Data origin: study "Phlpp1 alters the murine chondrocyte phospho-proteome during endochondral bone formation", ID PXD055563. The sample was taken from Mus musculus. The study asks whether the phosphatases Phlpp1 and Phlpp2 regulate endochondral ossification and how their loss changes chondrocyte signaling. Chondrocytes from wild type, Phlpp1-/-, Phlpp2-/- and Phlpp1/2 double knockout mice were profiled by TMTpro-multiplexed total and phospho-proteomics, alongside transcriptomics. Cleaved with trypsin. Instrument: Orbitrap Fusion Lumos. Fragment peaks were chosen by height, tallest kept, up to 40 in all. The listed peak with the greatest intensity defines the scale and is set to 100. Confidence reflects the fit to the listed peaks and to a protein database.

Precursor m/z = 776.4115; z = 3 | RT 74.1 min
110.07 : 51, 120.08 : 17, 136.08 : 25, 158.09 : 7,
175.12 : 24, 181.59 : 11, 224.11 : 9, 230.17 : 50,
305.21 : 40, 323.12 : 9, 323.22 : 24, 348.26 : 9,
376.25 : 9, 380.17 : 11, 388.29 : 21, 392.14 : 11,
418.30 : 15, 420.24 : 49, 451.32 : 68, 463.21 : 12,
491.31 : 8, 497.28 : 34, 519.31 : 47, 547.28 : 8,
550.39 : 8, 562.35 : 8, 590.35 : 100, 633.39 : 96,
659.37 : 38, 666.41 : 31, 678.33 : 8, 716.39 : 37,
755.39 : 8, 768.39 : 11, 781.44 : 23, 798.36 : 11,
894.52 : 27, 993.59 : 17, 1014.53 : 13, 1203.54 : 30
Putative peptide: (tmtpro)-DVAC(triox)GANHTLVLDSQK(tmtpro), probability 85%
Modified residues: a TMTpro tag on the N-terminus, trioxidation on C4 and a TMTpro tag on K16; Chemical formula: C85[13C]14H165N23[15N]4O34S; Theoretical neutral mass: 2326.2084 Da; Intensity explained: 50%; Measured neutral mass: 2326.213 Da
Fragment assignments: 110.07 -> imm(H), 305.21 -> tag ion, 380.17 -> int. GANH, 420.24 -> b1, 451.32 -> y1, 491.31 -> a2, 519.31 -> b2, 562.35 -> a3, 590.35 -> b3, 666.41 -> y3, 781.44 -> y4, 798.36 -> b5, 894.52 -> y5, 993.59 -> y6, 1203.54 -> b9-18